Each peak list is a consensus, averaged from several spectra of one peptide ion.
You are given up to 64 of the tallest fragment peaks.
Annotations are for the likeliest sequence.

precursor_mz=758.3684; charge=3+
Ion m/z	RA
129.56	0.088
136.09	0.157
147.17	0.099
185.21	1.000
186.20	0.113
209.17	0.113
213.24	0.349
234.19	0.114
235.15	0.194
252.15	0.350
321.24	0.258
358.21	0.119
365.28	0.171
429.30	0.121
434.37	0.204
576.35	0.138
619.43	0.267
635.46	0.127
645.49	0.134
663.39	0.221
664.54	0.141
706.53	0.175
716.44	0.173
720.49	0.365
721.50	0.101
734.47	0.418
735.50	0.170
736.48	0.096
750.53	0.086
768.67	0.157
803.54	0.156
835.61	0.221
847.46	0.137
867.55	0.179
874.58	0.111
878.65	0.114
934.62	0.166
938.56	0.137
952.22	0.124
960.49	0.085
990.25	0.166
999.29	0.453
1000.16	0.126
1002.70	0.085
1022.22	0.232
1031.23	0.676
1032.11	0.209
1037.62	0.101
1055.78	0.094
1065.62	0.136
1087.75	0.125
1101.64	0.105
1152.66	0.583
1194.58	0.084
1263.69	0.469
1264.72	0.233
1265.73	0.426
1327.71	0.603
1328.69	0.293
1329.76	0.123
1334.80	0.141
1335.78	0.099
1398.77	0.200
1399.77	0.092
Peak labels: [(147.17, "y1"), (234.19, "y2"), (321.24, "y3"), (434.37, "y4"), (619.43, "y6"), (720.49, "y7"), (867.55, "y8"), (938.56, "y9"), (1101.64, "y10"), (1327.71, "y12"), (1398.77, "y13"), (878.65, "y16^2+"), (952.22, "y17^2+"), (1002.70, "y18^2+"), (1031.23, "y19^2+"), (1087.75, "y20^2+"), (213.24, "b2"), (1022.22, "y19-18^2+"), (185.21, "a2"), (768.67, "y14^2+ or b14-18^2+"), (847.46, "b16-18^2+ or a8"), (136.09, "Imm-Y"), (721.50, "y7 isotope"), (1328.69, "y12 isotope"), (1399.77, "y13 isotope")]
Possible peptides:
- VLGTFGYHAPEYAM(ox)TGQLSSK, high
Formula: C102H153N25O32S
Calculated monoisotopic mass: 2272.0834 Da
Backbone bonds with an ion: 16 of 20
Order not fixed by the main ion series: G6-H8, P10-E11, G16-Q17

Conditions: Species sampled: Zea mays. Ions fragmented via HCD. The fragment scans are low resolution (about ±0.5 m/z).